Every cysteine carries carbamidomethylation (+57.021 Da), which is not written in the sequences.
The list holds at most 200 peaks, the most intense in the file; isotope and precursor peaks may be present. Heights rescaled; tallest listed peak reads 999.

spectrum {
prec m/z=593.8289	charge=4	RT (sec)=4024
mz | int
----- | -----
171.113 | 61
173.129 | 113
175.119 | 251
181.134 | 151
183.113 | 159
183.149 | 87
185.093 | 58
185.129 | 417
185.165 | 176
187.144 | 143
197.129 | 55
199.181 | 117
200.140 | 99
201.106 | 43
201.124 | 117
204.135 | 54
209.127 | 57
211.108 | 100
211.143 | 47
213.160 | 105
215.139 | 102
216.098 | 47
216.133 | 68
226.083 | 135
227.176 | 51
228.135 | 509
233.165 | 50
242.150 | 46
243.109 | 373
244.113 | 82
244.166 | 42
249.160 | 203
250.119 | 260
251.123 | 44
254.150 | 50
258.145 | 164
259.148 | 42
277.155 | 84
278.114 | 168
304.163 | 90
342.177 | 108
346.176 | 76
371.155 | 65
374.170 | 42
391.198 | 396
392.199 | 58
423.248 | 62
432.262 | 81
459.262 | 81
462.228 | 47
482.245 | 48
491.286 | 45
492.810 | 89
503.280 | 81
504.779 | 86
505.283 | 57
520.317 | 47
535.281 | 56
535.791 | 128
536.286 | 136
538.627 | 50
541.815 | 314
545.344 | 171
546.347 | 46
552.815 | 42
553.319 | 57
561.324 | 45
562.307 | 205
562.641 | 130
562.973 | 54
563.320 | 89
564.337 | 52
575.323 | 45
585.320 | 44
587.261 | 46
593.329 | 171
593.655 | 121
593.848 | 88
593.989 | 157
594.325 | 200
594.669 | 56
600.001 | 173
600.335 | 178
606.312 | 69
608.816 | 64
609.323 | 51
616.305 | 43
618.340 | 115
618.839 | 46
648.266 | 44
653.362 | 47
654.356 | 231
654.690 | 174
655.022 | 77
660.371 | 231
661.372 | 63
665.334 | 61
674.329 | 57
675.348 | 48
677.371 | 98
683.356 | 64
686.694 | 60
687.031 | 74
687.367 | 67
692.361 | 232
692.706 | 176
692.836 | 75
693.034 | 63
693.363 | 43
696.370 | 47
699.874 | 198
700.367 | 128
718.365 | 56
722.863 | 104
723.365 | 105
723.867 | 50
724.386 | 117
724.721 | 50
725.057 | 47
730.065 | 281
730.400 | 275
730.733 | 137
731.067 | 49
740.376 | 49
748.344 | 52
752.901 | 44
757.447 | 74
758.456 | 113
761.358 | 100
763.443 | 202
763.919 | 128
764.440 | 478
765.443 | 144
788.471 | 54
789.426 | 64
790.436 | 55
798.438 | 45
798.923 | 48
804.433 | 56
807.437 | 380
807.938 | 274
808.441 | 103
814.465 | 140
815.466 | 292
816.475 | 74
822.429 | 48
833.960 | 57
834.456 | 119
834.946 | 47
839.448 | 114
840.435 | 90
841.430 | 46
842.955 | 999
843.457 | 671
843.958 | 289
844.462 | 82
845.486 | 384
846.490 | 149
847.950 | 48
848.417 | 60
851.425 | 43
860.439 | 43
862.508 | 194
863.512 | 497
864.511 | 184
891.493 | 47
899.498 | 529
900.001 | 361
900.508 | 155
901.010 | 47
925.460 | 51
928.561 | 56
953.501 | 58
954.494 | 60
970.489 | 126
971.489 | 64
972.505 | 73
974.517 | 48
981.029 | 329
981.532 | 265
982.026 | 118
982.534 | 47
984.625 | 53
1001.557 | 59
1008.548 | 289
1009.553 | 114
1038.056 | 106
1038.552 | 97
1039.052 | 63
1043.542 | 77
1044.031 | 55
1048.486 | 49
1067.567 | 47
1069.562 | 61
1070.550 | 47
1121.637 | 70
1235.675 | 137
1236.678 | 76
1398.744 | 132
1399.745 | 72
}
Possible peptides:
- AILNYIASKYNLYGKDIKER (0.99)
Formula: C109H174N28O31; Calculated monoisotopic mass: 2371.2900 Da; Precursor mass error: -1.5 ppm; Neutral mass: 2371.286 Da; Order taken from the database: A1-I2
Fragment assignments: 842.955 = y(14)²⁺, 843.457 = y(14)²⁺ 13C, 899.498 = y(15)²⁺, 228.135 = int(LN), 185.129 = b(2), 391.198 = int(LNY), 845.486 = y(7), 807.437 = y(13)²⁺, 900.001 = y(15)²⁺ 13C, 981.029 = y(16)²⁺, 843.958 = y(14)²⁺ 13C2, 1008.548 = y(8), 730.065 = y(18)³⁺, 730.400 = y(18)³⁺ 13C, 807.938 = y(13)²⁺ 13C, 981.532 = y(16)²⁺ 13C, 250.119 = int(NY-CO), 175.119 = y(1), 654.356 = y(16)³⁺, 660.371 = y(5), 562.307 = y(14)³⁺, 249.160 = int(YI-CO), 699.874 = y(11)²⁺, 600.335 = y(15)³⁺ 13C, 654.690 = y(16)³⁺ 13C, 600.001 = y(15)³⁺, 545.344 = y(4), 278.114 = int(NY), 258.145 = int(KE), 900.508 = y(15)²⁺ 13C2, 846.490 = y(7) 13C, 1235.675 = y(10), 730.733 = y(18)³⁺ 13C2, 1398.744 = y(11), 562.641 = y(14)³⁺ 13C, 763.919 = y(12)²⁺, 982.026 = y(16)²⁺ 13C2, 199.181 = int(IL-CO), 618.340 = y(10)²⁺, 1009.553 = y(8) 13C, 1038.056 = y(17)²⁺, 808.441 = y(13)²⁺ 13C2, 200.140 = int(LN-CO), 1038.552 = y(17)²⁺ 13C, 304.163 = y(2), 504.779 = y(8)²⁺, 277.155 = int(YI), 844.462 = y(14)²⁺ 13C3, 432.262 = y(3), 655.022 = y(16)³⁺ 13C2, 1236.678 = y(10) 13C, 1399.745 = y(11) 13C, 1121.637 = y(9), 216.133 = int(SK), 661.372 = y(5) 13C, 1039.052 = y(17)²⁺ 13C2, 423.248 = y(7)²⁺, 392.199 = int(LNY) 13C, 505.283 = y(8)²⁺ 13C, 562.973 = y(14)³⁺ 13C2, 788.471 = y(6), 227.176 = int(IL), 538.627 = y(13)³⁺, 731.067 = y(18)³⁺ 13C3, 798.923 = y(13)-NH3²⁺, 901.010 = y(15)²⁺ 13C3, 982.534 = y(16)²⁺ 13C3, 546.347 = y(4) 13C, 618.839 = y(10)²⁺ 13C, 575.323 = b(5), 798.438 = y(13)-H2O²⁺, 561.324 = y(9)²⁺, 251.123 = int(NY-CO) 13C, 259.148 = int(KE) 13C

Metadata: The sample derives from Homo sapiens. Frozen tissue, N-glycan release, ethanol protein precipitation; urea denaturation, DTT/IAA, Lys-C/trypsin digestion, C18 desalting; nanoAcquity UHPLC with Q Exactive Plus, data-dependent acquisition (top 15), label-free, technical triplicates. Sample details: material: lung tissue; clinical group: lung adenocarcinoma tumor; method: nanoLC-MS/MS, Q Exactive Plus, data-dependent, label-free. Enzymatic digestion was performed using trypsin. MS2 fragmentation method: HCD.